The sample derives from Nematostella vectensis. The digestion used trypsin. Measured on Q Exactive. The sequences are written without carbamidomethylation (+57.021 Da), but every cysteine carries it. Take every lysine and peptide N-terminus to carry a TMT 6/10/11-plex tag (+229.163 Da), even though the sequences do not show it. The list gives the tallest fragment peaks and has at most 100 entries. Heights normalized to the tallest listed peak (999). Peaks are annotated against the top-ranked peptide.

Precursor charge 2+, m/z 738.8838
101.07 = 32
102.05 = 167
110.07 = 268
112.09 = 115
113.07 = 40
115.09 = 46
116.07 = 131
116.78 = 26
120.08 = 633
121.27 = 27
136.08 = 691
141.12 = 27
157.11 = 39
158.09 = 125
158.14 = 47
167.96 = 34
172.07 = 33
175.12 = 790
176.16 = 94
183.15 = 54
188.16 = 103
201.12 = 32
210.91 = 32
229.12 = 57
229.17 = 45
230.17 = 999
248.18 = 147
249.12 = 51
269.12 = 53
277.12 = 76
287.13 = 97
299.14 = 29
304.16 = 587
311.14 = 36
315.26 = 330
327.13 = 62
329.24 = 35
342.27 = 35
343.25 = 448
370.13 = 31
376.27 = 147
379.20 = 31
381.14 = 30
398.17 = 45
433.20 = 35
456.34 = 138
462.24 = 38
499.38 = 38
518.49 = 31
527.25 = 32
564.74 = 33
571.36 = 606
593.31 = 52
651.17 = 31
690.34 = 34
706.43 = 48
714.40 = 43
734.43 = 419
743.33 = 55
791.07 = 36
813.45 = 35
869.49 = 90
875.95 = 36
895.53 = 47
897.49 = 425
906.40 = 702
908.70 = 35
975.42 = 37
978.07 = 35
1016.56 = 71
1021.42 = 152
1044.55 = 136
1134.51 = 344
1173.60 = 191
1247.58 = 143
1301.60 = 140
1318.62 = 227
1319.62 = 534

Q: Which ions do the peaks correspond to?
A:
102.05: imm E
112.09: imm R-NH3
120.08: imm F
136.08: imm Y
157.11: y1-H2O
158.09: y1-NH3
175.12: y1
201.12: internal LD-CO
229.12: internal LD
230.17: whole tag
249.12: internal FE-CO
277.12: internal FE
287.13: y2-NH3
299.14: internal YY-CO
304.16: y2
311.14: internal YF
315.26: a1
327.13: internal YY
343.25: b1
433.20: y3
456.34: b2
571.36: b3
706.43: a4
734.43: b4
743.33: y5
869.49: a5
897.49: b5
906.40: y6
1016.56: a6
1021.42: y7
1044.55: b6
1134.51: y8
1173.60: b7

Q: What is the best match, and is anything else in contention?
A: ILDYYFEER [high, 99%]

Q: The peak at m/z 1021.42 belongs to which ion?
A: m/z 1021.42, ion y7, the last 7 residues (DYYFEER), charge 1+.